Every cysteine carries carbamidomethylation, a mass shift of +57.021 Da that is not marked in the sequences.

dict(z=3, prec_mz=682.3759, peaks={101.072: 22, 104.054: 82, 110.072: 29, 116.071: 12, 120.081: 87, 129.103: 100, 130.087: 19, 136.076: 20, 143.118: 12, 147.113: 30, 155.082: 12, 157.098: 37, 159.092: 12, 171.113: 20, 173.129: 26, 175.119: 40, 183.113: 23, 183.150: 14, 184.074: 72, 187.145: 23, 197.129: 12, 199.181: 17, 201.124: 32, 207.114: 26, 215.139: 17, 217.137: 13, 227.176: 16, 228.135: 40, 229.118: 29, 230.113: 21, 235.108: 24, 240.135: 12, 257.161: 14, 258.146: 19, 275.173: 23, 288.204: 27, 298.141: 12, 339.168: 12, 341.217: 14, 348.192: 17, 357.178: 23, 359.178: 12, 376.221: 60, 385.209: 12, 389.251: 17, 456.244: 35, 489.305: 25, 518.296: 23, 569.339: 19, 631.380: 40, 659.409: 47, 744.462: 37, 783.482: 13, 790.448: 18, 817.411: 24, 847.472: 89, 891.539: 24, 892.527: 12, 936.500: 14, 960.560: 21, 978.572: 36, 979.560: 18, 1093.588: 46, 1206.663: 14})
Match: AGVEVILNASMLGMGLLTQK
Assignment confidence: 0.99
Modified residues: none
Chemical formula: C89H157N23O27S2
Monoisotopic mass: 2044.1061 Da
Explained intensity: 42%
Cleavages seen: 12 of 19
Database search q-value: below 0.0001
Measured neutral mass: 2044.106 Da
Order taken from the database: A1-V3, L7-M11, G15-L16
Peak identities: a2 (101.072) | imm M (104.054) | y1-H2O (129.103) | y1-NH3 (130.087) | y1 (147.113) | b3 (228.135) | y2-H2O (257.161) | y2-NH3 (258.146) | y2 (275.173) | b4-H2O (339.168) | ILN internal (341.217) | b4 (357.178) | LGMG internal (359.178) | y3 (376.221) | GVEV internal (385.209) | b5 (456.244) | y4 (489.305) | b6 (569.339) | y6 (659.409) | y7 (790.448) | y8 (847.472) | y9 (960.560)

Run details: The material is from Neurospora crassa. Conditions of this sample: strain: FGSC 2489; genotype: wild type; medium: Vogel's salts, pre-grown on 2% sucrose; treatment: cellobiose; dose: 0.5%; time: 2 minute. The digesting enzyme was trypsin. Source instrument: Q Exactive.